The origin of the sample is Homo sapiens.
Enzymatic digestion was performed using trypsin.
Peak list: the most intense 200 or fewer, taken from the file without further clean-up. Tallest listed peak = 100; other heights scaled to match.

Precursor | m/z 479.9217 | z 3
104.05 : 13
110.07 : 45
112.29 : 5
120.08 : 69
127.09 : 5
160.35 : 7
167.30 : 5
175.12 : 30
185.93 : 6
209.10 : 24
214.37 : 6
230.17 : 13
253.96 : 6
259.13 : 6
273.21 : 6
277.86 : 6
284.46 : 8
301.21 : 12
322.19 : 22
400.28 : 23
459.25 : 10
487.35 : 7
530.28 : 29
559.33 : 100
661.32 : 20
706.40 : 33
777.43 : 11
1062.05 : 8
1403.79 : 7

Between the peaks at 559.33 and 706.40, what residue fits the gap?
The observed gap, 147.07, agrees with the residue mass of phenylalanine (F), 147.07.

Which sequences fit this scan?
(+229.16)-LTDFAMAHFR, probability 0.99

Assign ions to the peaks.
{"175.12": "y1", "322.19": "y2", "459.25": "y3", "530.28": "y4", "661.32": "y5", "559.33": "b3", "706.40": "b4", "777.43": "b5", "209.10": "AH internal", "104.05": "M immonium", "110.07": "H immonium", "120.08": "F immonium", "230.17": "tag ion"}

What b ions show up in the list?
b3, b4 and b5.